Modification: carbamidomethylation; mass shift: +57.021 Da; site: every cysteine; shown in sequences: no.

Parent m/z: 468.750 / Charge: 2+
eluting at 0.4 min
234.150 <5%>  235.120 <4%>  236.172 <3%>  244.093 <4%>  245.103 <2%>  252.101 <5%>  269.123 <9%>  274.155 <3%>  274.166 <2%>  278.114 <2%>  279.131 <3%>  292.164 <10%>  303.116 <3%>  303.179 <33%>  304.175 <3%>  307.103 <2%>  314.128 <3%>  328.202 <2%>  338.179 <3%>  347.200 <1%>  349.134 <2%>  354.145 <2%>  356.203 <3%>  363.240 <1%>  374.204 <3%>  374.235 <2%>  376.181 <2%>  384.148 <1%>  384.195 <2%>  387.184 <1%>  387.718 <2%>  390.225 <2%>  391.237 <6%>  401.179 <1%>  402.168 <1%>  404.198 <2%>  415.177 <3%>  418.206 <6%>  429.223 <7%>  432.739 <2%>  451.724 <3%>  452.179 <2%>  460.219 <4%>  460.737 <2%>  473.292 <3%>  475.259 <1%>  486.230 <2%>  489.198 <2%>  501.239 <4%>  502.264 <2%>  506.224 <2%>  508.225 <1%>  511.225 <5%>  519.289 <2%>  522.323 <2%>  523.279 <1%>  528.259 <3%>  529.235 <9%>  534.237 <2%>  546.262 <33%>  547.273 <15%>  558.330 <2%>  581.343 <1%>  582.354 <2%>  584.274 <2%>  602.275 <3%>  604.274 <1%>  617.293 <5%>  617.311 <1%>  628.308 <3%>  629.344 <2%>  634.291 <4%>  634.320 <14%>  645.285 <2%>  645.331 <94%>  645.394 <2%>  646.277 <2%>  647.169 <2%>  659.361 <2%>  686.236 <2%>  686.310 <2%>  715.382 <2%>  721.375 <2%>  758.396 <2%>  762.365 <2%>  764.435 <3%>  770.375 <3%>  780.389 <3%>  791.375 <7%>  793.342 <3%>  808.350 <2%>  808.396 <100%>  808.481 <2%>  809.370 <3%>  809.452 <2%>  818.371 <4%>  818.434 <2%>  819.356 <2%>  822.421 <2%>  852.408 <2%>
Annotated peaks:
mz,ion
303.179,y2
418.206,y3
546.262,y4
645.331,y5
808.396,y6
292.164,b2
391.237,b3
519.289,b4
634.320,b5
762.365,b6
401.179,y3-17
528.259,y4-18
529.235,y4-17
628.308,y5-17
791.375,y6-17
274.155,b2-18
374.204,b3-17
502.264,b4-17
617.293,b5-17
363.240,a3
244.093,QD internal
506.224,YVQD internal
Possible identities:
1. KYVQDQR [almost certain]
Modifications: none
Molecular formula: C40H65N13O13
Monoisotopic mass: 935.4825 Da
Intensity explained: 62%
Stretches of unproven order: none

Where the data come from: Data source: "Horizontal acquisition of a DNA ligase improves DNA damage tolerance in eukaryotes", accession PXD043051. The sample is from Adineta vaga. Peptides were produced with trypsin as the protease. Instrument for these spectra: timsTOF Pro.